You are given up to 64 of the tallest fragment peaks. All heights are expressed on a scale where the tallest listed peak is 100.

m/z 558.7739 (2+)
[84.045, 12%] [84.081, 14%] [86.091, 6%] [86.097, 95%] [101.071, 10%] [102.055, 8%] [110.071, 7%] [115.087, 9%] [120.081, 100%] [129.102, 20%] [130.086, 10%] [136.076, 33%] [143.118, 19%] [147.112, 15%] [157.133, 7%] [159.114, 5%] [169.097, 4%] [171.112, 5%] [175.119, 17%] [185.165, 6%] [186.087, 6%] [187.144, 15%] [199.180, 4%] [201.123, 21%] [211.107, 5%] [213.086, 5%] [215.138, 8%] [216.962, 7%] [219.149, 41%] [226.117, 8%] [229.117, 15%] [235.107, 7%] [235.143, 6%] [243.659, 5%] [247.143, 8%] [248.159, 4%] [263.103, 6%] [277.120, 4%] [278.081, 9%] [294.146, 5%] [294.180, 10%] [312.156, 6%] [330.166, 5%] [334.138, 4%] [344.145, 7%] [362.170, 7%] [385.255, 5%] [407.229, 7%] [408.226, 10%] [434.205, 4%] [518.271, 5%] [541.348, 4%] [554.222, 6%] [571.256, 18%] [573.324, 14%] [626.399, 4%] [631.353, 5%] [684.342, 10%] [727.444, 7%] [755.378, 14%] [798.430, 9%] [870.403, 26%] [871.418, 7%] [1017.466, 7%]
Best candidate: VFDAIM(+31.99)NFK
Estimated confidence: probable, 90%
Lower-ranked matches: none in contention
Modifications: dioxidation on M6 | Monoisotopic mass: 1115.5321 Da | Mass error: +1.0 ppm | Share of listed intensity explained: 56% | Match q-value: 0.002 | Protein's organism: Homo sapiens | Stretches of unproven order: none
Explained peaks:
120.08,Imm-F
86.10,Imm-L/I
219.15,a2
870.40,y7
129.10,y1-H2O
571.26,y4
147.11,y1
84.08,Imm-K-NH3
755.38,y6
408.23,y3
684.34,y5
130.09,y1-NH3
294.18,y2
278.08,internal M(+31.99)N
247.14,b2
1017.47,y8
362.17,b3
235.11,internal FD-CO
554.22,y4-NH3
263.10,internal FD
277.12,internal IM(+31.99)
334.14,internal FDA

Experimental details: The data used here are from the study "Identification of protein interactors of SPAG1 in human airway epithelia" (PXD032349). The biological source of the sample is Homo sapiens. The proteins were cleaved with trypsin. Run on Q Exactive HF, fragmented with HCD.